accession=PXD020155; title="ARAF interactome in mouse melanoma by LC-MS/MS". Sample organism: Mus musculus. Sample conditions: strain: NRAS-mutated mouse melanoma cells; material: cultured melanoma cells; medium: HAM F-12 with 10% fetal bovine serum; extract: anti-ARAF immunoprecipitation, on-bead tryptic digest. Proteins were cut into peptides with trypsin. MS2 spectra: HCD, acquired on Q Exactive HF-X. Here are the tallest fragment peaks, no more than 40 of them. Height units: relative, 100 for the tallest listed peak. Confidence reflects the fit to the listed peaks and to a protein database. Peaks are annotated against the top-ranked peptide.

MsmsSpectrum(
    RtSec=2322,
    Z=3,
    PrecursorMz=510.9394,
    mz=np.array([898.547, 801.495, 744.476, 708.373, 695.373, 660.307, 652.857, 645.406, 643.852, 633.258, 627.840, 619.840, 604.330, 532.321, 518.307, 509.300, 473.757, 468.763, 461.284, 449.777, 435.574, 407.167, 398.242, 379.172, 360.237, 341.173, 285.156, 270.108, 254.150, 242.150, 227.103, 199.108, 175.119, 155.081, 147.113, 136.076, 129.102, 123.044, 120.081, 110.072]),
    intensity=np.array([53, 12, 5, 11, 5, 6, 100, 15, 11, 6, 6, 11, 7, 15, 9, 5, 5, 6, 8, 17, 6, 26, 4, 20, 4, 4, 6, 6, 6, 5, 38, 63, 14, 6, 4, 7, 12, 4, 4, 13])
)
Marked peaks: immonium H 110.072, internal PG 155.081, y1 175.119, a2 199.108, b2 227.103, internal PGV 254.150, internal PGD 270.108, y3 360.237, internal PGDH 407.167, y13+++ 435.574, y9++ 449.777, y4 461.284, y10-H2O++ 509.300, y10++ 518.307, y5 532.321, y12++ 604.330, b6 633.258, y13-H2O++ 643.852, y6 645.406, y13++ 652.857, y14-H2O++ 708.373, y7 744.476, y8 801.495, y9 898.547
Candidates:
#1 PEPGDHPGVLATGKR (confidence 0.99)
Mods: none | Chemical formula: C66H107N21O21 | Theoretical neutral mass: 1529.7950 Da | Precursor error: +0.9 ppm | Share of listed intensity explained: 81% | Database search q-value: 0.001 | From protein: Uridine-cytidine kinase 1 (Uck1, P52623) | Organism: Mus musculus | Measured neutral mass: 1529.796 Da | Stretches of unproven order: P1-E2, G4-D5, G13-K14